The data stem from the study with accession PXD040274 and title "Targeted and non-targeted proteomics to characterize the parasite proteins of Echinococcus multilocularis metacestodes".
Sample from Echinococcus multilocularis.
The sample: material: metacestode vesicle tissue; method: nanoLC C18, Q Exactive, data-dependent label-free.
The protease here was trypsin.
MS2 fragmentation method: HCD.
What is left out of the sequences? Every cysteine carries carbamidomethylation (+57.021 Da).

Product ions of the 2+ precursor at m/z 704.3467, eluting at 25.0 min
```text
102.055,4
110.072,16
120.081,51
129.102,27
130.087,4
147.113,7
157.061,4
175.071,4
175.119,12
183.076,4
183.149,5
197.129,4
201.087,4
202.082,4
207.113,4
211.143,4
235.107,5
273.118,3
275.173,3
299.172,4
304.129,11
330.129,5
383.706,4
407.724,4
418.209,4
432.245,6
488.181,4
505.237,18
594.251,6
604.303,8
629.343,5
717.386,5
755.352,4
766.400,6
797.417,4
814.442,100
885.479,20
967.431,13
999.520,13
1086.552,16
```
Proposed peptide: SSFSNAPLVSGGER - 0.99
Modifications: none
Chemical formula: C59H94N18O22
Monoisotopic mass: 1406.6790 Da
Precursor mass error: -0.1 ppm
Explained intensity: 71%
Species: Echinococcus multilocularis
Measured neutral mass: 1406.679 Da
Stretches of unproven order: S10-E13
Assignments:
```text
102.055,4 imm E
110.072,16 unassigned
120.081,51 imm F
129.102,27 unassigned
130.087,4 unassigned
147.113,7 unassigned
157.061,4 b2-18
175.071,4 b2
175.119,12 y1
183.076,4 unassigned
183.149,5 int PL-28
197.129,4 unassigned
201.087,4 unassigned
202.082,4 int SN
207.113,4 int SF-28
211.143,4 int PL
235.107,5 int SF
273.118,3 int SNA
275.173,3 unassigned
299.172,4 unassigned
304.129,11 b3-18
330.129,5 unassigned
383.706,4 unassigned
407.724,4 y8^2+
418.209,4 unassigned
432.245,6 unassigned
488.181,4 unassigned
505.237,18 y5
594.251,6 b6
604.303,8 y6
629.343,5 unassigned
717.386,5 y7
755.352,4 unassigned
766.400,6 unassigned
797.417,4 y8-17
814.442,100 y8
885.479,20 y9
967.431,13 unassigned
999.520,13 y10
1086.552,16 y11
```